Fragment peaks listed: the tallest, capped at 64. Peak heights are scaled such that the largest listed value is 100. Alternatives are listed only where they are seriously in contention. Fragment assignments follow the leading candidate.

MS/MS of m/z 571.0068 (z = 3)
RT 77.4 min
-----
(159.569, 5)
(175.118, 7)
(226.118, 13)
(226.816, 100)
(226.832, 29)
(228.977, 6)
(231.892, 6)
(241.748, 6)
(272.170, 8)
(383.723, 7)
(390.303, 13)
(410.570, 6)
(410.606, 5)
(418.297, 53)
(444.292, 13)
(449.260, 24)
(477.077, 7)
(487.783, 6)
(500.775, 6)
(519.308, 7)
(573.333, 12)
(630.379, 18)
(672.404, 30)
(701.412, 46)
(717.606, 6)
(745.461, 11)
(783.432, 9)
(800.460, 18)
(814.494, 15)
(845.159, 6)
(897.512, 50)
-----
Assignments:
175.118 → y1
226.118 → int. PQ
390.303 → a1
418.297 → b1
444.292 → y4
449.260 → y8++
573.333 → y5
630.379 → b3
672.404 → y6
701.412 → b4
783.432 → y7-NH3
800.460 → y7
814.494 → b5
897.512 → y8
What it could be:
* [+304.2071]-IPN[+0.9840]ALPQVEGVIR | highly likely, 95%
PTMs: a TMTpro tag on the N-terminus and deamidation on N3 | Calculated monoisotopic mass: 1710.0001 Da | Matched intensity: 59% | Bond coverage: 9 of 12 | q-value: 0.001 | Neutral mass: 1709.999 Da | Residues whose order the peaks leave open: P2-N3, G10-I12

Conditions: The protease used was trypsin. The spectra were recorded on Orbitrap Fusion Lumos.